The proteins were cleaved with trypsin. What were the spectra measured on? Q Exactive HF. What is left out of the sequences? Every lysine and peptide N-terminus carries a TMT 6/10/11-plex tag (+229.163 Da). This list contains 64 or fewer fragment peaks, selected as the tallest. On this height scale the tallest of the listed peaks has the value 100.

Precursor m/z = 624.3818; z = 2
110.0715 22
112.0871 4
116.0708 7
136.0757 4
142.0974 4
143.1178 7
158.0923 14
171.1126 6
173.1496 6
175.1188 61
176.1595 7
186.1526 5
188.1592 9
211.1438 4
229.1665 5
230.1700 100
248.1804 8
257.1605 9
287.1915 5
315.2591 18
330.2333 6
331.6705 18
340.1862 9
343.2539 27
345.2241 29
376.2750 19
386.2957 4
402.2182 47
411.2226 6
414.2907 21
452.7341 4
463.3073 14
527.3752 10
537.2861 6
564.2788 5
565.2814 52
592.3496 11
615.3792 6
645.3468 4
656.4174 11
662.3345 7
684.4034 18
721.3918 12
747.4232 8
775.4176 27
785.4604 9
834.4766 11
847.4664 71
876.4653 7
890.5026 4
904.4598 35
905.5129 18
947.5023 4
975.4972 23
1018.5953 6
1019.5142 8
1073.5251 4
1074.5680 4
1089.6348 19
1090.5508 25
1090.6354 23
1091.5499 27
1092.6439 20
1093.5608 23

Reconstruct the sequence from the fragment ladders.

The 2+ precursor at m/z 624.3818 corresponds to a neutral mass of 1246.749 Da.

y ladder, read from the C-terminal end, beginning with water plus a proton (19.018):
y1 376.2750: +357.2572 = K(+229.16)
y2 463.3073: +87.0323 = S
y3 592.3496: +129.0423 = E
y4 721.3918: +129.0422 = E
y5 834.4766: +113.0848 = L/I
y6 905.5129: +71.0363 = A
Whole peptide (MH+) minus the last y ion: 342.24 = L/I with the terminal +229.16

The b ladder begins at 1.007 (a proton) and is read from the N-terminus:
b1 343.2539: +342.2466 = L/I with the terminal +229.16
b2 414.2907: +71.0368 = A
b3 527.3752: +113.0845 = L/I
b4 656.4174: +129.0422 = E
b5 785.4604: +129.0430 = E
How far from the last b ion to MH+ minus water? 444.29 = maybe K(+229.16) + S; order not shown

The peptide in the match is LALEESK, at 1246.754 Da by calculation. The mass differences alone cannot distinguish L from I.

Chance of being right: 0.99
Peak assignments:
  230.1700 whole tag
  315.2591 a1
  343.2539 b1
  376.2750 y1
  386.2957 a2
  414.2907 b2
  463.3073 y2
  527.3752 b3
  592.3496 y3
  615.3792 p-18^2
  656.4174 b4
  721.3918 y4
  785.4604 b5
  834.4766 y5
  905.5129 y6
Looks chimeric with: GDYPLEAVR [z=2] - y1 175.1188, y3 345.2241, b2 402.2182, b3 565.2814, b4 662.3345, y6 684.4034, b5 775.4176, y7 847.4664, b6 904.4598, b7 975.4972, b8 1074.5680